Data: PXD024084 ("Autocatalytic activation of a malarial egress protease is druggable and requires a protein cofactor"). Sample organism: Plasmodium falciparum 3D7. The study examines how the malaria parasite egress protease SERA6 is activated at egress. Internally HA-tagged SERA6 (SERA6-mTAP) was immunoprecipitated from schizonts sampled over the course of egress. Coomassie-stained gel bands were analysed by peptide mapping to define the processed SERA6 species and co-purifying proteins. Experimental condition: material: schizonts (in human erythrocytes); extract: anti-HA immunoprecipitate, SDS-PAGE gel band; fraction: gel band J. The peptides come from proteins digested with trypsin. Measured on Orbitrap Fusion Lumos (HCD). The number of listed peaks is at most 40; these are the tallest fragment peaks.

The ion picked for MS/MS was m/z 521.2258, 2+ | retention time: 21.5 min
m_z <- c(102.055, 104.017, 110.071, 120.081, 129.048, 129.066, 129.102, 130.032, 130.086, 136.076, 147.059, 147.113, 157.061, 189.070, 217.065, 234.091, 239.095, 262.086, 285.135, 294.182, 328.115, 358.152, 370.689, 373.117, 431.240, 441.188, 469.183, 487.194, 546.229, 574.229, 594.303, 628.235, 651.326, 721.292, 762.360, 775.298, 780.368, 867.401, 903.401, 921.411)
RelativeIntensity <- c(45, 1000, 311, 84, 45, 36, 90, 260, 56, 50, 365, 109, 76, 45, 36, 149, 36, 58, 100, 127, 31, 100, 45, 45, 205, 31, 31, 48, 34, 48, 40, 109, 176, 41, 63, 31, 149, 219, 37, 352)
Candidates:
1) C[Propionamide]SEGYHFK, probability 90%
Elemental formula: C46H64N12O14S | Monoisotopic mass: 1040.4386 Da | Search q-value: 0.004 | Protein's organism: Plasmodium falciparum | Stretches of unproven order: none
Fragment ions: 102.055 is immonium E; 110.071 is immonium H; 120.081 is immonium F; 129.102 is y1-H2O; 130.086 is y1-NH3; 136.076 is immonium Y; 147.059 is a1; 147.113 is y1; 234.091 is a2; 262.086 is b2; 285.135 is int HF; 294.182 is y2; 358.152 is int GYH; 373.117 is b3-H2O; 431.240 is y3; 487.194 is int EGYH; 594.303 is y4; 651.326 is y5; 762.360 is y6-H2O; 780.368 is y6; 867.401 is y7